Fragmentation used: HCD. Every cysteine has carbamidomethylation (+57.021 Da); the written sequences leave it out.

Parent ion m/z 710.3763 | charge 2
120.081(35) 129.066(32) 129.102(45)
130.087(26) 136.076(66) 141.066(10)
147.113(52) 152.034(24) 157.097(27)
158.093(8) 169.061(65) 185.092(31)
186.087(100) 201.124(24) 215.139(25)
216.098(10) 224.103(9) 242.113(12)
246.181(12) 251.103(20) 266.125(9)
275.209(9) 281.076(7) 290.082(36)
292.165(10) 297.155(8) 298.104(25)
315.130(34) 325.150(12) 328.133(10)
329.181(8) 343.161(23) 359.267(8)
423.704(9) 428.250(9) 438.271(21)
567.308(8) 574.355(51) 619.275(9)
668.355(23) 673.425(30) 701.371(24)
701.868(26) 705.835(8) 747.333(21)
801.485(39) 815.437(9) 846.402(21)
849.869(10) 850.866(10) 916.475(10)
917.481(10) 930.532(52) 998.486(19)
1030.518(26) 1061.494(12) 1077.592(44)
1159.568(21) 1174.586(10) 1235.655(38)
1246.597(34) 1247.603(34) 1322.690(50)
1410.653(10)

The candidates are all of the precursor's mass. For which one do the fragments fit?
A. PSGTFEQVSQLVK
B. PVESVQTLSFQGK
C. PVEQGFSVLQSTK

The answer is A. Matching b and y ions: 18 for A, 2 for B and 2 for C.

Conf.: 99%
Matched peaks: 120.081 = Imm-F, 129.102 = y1-H2O, 130.087 = y1-NH3, 147.113 = y1, 157.097 = a2, 185.092 = b2, 216.098 = int SQ, 224.103 = b3-H2O, 242.113 = b3, 246.181 = y2, 325.150 = b4-H2O, 329.181 = int SQL, 343.161 = b4, 359.267 = y3, 428.250 = int VSQL, 574.355 = y5, 619.275 = b6, 673.425 = y6, 701.371 = prec-H2O²⁺, 701.868 = prec-NH3²⁺, 747.333 = b7, 801.485 = y7, 846.402 = b8, 930.532 = y8, 1061.494 = b10, 1077.592 = y9, 1174.586 = b11, 1235.655 = y11, 1322.690 = y12